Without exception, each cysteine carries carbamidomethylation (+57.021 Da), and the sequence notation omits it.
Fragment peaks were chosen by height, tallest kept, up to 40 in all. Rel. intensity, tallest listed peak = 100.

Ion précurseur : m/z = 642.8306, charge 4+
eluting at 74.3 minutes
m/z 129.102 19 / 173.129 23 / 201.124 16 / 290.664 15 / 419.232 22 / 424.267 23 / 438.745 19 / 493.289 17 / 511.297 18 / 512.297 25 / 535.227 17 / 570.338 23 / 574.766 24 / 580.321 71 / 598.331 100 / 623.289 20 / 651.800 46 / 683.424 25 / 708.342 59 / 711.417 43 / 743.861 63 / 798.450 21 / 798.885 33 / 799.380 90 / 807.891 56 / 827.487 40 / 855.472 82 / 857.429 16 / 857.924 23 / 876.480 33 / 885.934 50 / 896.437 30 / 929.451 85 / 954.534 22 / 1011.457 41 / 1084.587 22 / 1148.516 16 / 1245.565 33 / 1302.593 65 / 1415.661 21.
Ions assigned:
173.129,int. SL-28
201.124,int. SL
290.664,b6-18^2
419.232,b9-18^2
424.267,b4
493.289,b5-18
511.297,b5
535.227,y4
570.338,a6
574.766,y9^2
580.321,b6-18
598.331,b6
623.289,y10^2
651.800,y11^2
683.424,a7
708.342,y12^2
711.417,b7
743.861,y13^2
798.450,b8
798.885,y14-18^2
799.380,y14-17^2
807.891,y14^2
855.472,b9
857.429,y15^2
857.924,y15^2 M+1
885.934,y16^2
896.437,y7
929.451,y17^2
954.534,b10
1011.457,y8
1148.516,y9
1245.565,y10
1302.593,y11
Peptide candidates:
* RAPVSSLSGVQALGPHDFTLCAER (secure)
Molecular formula: C110H178N34O35S; Calculated mass: 2567.2915 Da; Bonds covered: 15 of 23; Species: Toxoplasma gondii; Neutral mass: 2567.293 Da; Residues whose order the peaks leave open: R1-V4, F18-L20, C21-R24

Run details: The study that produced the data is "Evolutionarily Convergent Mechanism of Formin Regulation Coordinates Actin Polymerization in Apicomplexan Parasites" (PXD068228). Sample organism: Toxoplasma gondii ME49. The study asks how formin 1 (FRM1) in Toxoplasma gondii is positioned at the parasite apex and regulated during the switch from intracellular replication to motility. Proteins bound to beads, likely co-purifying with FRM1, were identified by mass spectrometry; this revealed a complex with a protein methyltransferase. Recorded for this sample: strain: ME49; extract: in-gel tryptic digest. Digestion enzyme: trypsin. Mass spectrometer: Orbitrap Eclipse.